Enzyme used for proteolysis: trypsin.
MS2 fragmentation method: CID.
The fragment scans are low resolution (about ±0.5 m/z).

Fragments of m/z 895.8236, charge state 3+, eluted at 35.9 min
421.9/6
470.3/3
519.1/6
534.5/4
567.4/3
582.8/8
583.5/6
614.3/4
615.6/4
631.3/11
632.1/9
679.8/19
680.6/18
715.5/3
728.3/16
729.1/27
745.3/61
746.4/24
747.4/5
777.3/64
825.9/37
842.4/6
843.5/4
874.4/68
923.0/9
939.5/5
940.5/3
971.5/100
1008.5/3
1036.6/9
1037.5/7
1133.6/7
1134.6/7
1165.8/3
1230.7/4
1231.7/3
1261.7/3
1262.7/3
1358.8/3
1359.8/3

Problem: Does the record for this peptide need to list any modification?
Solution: Yes, as follows: a TMT 6/10/11-plex tag on the N-terminus and a TMT 6/10/11-plex tag on K23.

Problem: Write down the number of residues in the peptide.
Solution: Residue count: 23.

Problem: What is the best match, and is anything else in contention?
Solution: (+229.16)-QQQMPPPPPPPPPPPPAGGTGGK(+229.16)
Confidence: secure, 99%
Competing matches: nothing close

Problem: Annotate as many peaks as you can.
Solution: 534.5 = y10^2, 582.8 = y11^2, 1261.7 = y12, 1358.8 = y13, 679.8 = y13^2, 777.3 = y15^2, 825.9 = y16^2, 874.4 = y17^2, 923.0 = y18^2, 614.3 = b3, 745.3 = b4, 842.4 = b5, 939.5 = b6, 1133.6 = b8, 1230.7 = b9, 1008.5 = a7, 631.3 = y12^2 or y5-NH3, 728.3 = y14^2 or b4-NH3, 1036.6 = b7 or y20^2, 746.4 = b4 M+1, 843.5 = b5 M+1, 940.5 = b6 M+1, 1134.6 = b8 M+1, 1231.7 = b9 M+1, 1359.8 = y13 M+1

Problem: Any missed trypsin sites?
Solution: Zero missed sites.